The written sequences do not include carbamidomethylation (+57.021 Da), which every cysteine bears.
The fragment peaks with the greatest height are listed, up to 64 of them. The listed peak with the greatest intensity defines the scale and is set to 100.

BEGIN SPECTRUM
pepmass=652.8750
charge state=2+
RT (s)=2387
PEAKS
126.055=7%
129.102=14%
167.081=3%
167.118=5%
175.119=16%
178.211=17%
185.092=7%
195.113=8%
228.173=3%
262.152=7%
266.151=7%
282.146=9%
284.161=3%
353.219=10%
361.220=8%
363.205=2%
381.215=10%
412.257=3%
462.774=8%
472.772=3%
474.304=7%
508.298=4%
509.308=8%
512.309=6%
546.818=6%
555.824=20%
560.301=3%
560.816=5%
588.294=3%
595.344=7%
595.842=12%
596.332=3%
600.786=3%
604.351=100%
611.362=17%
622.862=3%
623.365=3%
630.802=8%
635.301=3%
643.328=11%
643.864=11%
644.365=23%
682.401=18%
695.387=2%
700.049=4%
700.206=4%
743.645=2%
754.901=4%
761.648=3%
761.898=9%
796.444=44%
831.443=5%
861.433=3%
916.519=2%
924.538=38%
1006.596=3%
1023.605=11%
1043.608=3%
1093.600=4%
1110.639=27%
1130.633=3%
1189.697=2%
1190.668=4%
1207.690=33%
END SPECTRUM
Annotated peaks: 167.08 int(PS-H2O) | 167.12 a2 | 175.12 y1 | 185.09 int(PS) | 195.11 b2 | 228.17 int(VK) | 262.15 y2 | 266.15 int(PSV-H2O) | 282.15 b3 | 284.16 int(PSV) | 353.22 a4 | 361.22 y3 | 363.21 b4-H2O | 381.22 b4 | 412.26 int(PSVK) | 462.77 y8++ | 472.77 b9++ | 474.30 y4 | 509.31 b5 | 512.31 y9++ | 546.82 y10-H2O++ | 555.82 y10++ | 595.34 y11-H2O++ | 595.84 y11-NH3++ | 604.35 y11++ | 611.36 y5 | 643.86 precursor-H2O++ | 644.37 precursor-NH3++ | 682.40 y6 | 796.44 y7 | 831.44 b8 | 924.54 y8 | 1023.61 y9 | 1043.61 b10 | 1110.64 y10 | 1130.63 b11 | 1190.67 y11-NH3 | 1207.69 y11
Proposed sequence: PPSVKNAHIVSR
How sure: 0.99
Modified residues: none
Chemical formula: C57H97N19O16
Precursor error: -0.5 ppm
Share of listed intensity explained: 80%
Bonds covered: 11 of 11
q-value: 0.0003
Termini: one end was not made by the enzyme
Stretches of unproven order: none

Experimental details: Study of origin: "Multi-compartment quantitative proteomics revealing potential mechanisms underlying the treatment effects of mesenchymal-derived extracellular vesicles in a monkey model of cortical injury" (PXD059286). The sample was obtained from Macaca mulatta. Recorded for this sample: material: depleted plasma; health: cortical injury of primary motor cortex; time: 14 days after injury (before second infusion). Cleaved with trypsin. Spectra were acquired by HCD fragmentation; the instrument was Orbitrap Fusion Lumos.